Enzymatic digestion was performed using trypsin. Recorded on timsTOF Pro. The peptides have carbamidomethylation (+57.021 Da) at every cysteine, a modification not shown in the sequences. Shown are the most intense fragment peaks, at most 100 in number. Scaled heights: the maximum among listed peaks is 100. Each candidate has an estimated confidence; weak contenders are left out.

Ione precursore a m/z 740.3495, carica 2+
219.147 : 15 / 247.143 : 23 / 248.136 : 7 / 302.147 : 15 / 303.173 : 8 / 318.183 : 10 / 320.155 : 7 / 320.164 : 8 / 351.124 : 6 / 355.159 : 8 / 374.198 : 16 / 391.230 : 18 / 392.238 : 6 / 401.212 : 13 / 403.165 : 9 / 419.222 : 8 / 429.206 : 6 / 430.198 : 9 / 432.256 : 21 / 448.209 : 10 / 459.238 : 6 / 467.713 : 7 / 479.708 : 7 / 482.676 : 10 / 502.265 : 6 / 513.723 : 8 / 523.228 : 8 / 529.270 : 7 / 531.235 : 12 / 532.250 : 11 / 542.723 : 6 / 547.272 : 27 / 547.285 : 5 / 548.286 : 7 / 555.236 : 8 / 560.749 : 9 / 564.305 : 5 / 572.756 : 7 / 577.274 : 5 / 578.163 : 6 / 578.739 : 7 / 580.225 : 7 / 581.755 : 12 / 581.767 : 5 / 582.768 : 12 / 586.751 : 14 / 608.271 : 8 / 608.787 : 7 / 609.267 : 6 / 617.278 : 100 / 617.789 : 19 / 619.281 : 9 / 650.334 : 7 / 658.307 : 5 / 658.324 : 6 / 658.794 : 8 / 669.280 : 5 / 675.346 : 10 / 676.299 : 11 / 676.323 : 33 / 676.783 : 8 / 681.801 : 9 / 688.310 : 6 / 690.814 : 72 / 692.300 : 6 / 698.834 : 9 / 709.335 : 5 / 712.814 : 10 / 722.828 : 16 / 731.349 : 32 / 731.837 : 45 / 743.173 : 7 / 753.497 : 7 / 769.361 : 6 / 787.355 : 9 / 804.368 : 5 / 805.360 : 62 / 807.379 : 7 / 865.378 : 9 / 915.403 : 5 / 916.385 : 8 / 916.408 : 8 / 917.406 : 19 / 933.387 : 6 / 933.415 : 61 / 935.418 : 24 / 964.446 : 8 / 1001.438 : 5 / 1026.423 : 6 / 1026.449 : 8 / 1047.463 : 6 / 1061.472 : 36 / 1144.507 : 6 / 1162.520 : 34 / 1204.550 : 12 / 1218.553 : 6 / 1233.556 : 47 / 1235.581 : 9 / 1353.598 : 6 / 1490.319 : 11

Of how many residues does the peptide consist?
Residues: 12.

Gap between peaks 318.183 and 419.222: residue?
Spacing 101.039 -> threonine (T), residue mass 101.048.

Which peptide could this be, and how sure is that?
VFATQQEEDREK
Confidence: 99%
Lower-ranked matches: none in contention

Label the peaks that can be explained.
a_2 219.147, b_2 247.143, int(FAT-H2O) 302.147, b_3 318.183, int(FAT) 320.155, a_4 391.230, b_4-H2O 401.212, b_4 419.222, int(ATQQ) 429.206, y_3 432.256, b_5-H2O 529.270, y_8(2+) 531.235, y_4 547.272, b_5 547.285, y_9-H2O(2+) 572.756, y_9(2+) 581.767, y_10-H2O(2+) 608.271, y_10-NH3(2+) 608.787, y_10(2+) 617.278, y_5-H2O 658.307, b_6-NH3 658.324, b_11-NH3(2+) 658.794, b_6 675.346, y_5 676.323, y_11-H2O(2+) 681.801, y_11(2+) 690.814, prec-H2O(2+) 731.349, prec-NH3(2+) 731.837, b_7-NH3 787.355, b_7 804.368, y_6 805.360, b_8-H2O 915.403, y_7-NH3 916.385, b_8-NH3 916.408, b_8 933.415, y_8 1061.472, y_9-H2O 1144.507, y_9 1162.520, b_10 1204.550, y_10 1233.556